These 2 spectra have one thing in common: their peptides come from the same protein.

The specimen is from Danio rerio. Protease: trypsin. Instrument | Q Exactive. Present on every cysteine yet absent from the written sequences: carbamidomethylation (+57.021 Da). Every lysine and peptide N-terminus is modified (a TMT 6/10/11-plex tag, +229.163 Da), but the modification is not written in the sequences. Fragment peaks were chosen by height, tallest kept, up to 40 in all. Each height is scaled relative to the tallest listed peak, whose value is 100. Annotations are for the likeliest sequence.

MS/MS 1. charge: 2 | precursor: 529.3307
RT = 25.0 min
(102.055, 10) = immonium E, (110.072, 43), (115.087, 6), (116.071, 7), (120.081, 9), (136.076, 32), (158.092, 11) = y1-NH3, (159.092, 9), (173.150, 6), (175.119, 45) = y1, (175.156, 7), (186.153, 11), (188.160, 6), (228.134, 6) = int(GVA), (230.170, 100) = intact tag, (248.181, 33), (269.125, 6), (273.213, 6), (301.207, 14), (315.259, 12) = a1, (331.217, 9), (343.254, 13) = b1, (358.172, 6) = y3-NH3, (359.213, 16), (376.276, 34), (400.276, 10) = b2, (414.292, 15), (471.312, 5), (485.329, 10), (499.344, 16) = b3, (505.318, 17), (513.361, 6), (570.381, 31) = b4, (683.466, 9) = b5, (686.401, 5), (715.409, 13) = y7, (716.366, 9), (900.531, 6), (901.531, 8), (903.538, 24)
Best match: IGVAIAER (confident, 99%)

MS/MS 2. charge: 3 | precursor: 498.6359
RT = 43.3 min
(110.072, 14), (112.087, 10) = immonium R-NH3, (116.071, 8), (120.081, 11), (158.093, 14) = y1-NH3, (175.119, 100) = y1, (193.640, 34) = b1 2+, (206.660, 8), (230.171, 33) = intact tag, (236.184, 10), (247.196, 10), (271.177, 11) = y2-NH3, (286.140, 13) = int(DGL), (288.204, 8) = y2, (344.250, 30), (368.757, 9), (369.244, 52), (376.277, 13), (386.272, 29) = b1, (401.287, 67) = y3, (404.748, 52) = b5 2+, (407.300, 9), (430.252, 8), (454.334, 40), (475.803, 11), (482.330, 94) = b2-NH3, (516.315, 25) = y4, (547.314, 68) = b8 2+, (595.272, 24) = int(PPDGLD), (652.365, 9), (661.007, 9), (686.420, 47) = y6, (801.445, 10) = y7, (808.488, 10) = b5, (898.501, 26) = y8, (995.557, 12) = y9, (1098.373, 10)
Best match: RIPPDGLDILR (confident, 99%)

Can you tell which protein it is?
Glyoxylate reductase/hydroxypyruvate reductase (grhprb, F1QYH7).

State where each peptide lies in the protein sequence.
RIPPDGLDILR (37-47), IGVAIAER (197-204).

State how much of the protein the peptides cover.
Of 361 residues, they cover 19 (5%).